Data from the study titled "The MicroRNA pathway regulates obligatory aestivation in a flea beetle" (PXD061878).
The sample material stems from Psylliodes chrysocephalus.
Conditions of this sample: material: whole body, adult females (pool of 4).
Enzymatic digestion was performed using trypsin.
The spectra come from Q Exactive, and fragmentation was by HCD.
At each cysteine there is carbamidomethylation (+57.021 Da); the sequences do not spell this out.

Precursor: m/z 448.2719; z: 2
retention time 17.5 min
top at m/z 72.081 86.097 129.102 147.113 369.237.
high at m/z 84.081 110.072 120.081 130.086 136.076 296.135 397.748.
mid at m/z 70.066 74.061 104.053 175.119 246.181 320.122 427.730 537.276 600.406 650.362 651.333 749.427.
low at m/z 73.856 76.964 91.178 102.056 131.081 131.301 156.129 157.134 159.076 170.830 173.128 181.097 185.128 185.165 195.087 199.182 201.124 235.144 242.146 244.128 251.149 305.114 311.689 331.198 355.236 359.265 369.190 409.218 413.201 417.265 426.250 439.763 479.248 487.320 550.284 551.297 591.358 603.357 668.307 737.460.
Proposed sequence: TGHLQLVK
Probability correct: 0.99
Lower-ranked matches: none found
Calculated monoisotopic mass: 894.5287 Da | Share of listed intensity explained: 71% | Bond coverage: 7 of 7 | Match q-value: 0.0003 | From protein: Clathrin heavy chain (PSYICH_LOCUS11920, A0A9P0GDL2) | Species: Psylliodes chrysocephalus | Observed mass: 894.529 Da | Residues whose order the peaks leave open: none
Peak labels:
| m/z | ion |
|---|---|
| 147.113 | y1 |
| 246.181 | y2 |
| 359.265 | y3 |
| 487.320 | y4 |
| 600.406 | y5 |
| 737.460 | y6 |
| 369.237 | y6 2+ |
| 397.748 | y7 2+ |
| 159.076 | b2 |
| 296.135 | b3 |
| 409.218 | b4 |
| 537.276 | b5 |
| 650.362 | b6 |
| 749.427 | b7 |
| 129.102 | y1-H2O |
| 130.086 | y1-NH3 |
| 74.061 | a1 |
| 131.081 | a2 |
| 439.763 | prec-NH3 2+ |
| 195.087 | int GH |
| 251.149 | int HL |
| 355.236 | int LQL |
| 72.081 | imm(V) |
| 84.081 | imm(K-NH3) |
| 86.097 | imm(L/I) |
| 110.072 | imm(H) |